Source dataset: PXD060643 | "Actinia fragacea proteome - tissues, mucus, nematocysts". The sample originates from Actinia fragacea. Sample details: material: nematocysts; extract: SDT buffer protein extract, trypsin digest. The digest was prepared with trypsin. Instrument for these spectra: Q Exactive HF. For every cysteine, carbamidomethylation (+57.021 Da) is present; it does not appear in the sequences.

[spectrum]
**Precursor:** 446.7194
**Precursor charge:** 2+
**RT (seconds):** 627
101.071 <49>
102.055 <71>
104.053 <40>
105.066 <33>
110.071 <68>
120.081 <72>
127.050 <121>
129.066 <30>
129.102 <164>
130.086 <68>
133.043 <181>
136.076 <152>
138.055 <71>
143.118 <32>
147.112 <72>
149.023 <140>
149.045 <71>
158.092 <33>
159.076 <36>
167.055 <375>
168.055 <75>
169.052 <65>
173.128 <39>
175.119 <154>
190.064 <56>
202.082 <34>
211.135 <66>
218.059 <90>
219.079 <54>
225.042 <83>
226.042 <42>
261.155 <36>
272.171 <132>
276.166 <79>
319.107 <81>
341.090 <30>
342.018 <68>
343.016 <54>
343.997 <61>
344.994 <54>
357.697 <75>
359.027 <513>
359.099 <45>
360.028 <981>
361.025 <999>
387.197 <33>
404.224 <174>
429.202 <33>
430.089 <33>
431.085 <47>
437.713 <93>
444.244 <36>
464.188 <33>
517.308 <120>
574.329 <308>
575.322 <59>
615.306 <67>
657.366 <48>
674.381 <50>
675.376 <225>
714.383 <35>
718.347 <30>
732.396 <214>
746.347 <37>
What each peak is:
175.119  y1 +R
276.166  y2 +T
404.224  y3 +Q
517.308  y4 +L
574.329  y5 +G
675.376  y6 +T
732.396  y7 +G
218.059  b2 +CG
319.107  b3 +T
158.092  y1-17
387.197  y3-17
657.366  y6-18
714.383  y7-18
357.697  y7-18(2+)
133.043  a1
190.064  a2
437.713  parent-18(2+)
101.071  imm Q
Putative peptide: CGTGLQTR [near certain, 99%]
Error: +1.1 ppm
Cleavages seen: 7 of 7
Observed mass: 891.424 Da
Residues whose order the peaks leave open: none